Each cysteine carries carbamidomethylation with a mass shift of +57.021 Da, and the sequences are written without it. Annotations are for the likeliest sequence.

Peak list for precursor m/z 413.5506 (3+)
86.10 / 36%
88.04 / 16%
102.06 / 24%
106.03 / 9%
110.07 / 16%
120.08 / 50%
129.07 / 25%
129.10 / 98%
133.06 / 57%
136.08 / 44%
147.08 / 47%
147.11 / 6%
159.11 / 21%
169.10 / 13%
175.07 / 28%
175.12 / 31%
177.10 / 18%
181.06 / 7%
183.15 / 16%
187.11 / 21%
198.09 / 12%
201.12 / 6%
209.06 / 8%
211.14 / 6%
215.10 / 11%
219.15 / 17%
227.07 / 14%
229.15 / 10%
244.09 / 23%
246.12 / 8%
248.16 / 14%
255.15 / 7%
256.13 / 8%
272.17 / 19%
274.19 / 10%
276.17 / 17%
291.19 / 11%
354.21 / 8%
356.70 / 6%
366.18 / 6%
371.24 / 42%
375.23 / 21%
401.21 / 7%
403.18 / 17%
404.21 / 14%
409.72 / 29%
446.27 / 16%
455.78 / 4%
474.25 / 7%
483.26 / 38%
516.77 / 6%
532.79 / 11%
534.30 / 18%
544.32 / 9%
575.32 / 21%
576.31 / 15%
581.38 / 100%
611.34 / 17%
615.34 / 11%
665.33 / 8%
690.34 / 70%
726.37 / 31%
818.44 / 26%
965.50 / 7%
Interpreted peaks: y1+ +R = 175.12; y2+ +V = 274.19; y3+ +T = 375.23; y4+ +A = 446.27; y5+ +E = 575.32; y6+ +D = 690.34; y7+ +K = 818.44; y7++ = 409.72; y8+ +F = 965.50; y8++ = 483.26; y9++ +V = 532.79; y10++ +S = 576.31; b2+ +SS = 175.07; y7-NH3++ = 401.21; y8-H2O++ = 474.25; b3-H2O+ = 256.13; a2+ = 147.08; immonium D = 88.04; immonium E = 102.06; immonium F = 120.08
Possible identities:
1. SSVFKDEATVR (0.99)
Molecular formula: C53H87N15O19
Monoisotopic mass: 1237.6303 Da
Precursor mass error: -0.2 ppm
Matched intensity: 36%
Backbone bonds with an ion: 10 of 10
Source protein: Ran GTPase-activating protein 1 (RANGAP1, P46060)
Protein positions: 477-487
Neutral mass: 1237.630 Da
Order not shown by the fragments: none

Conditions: The material is from Homo sapiens. The sample: run type: fraction series; strain: Hep3B; material: cells; health: hepatocellular carcinoma; method: Q Exactive, data-dependent LC-MS/MS; fraction: fraction 20. Precursor fragmentation: HCD.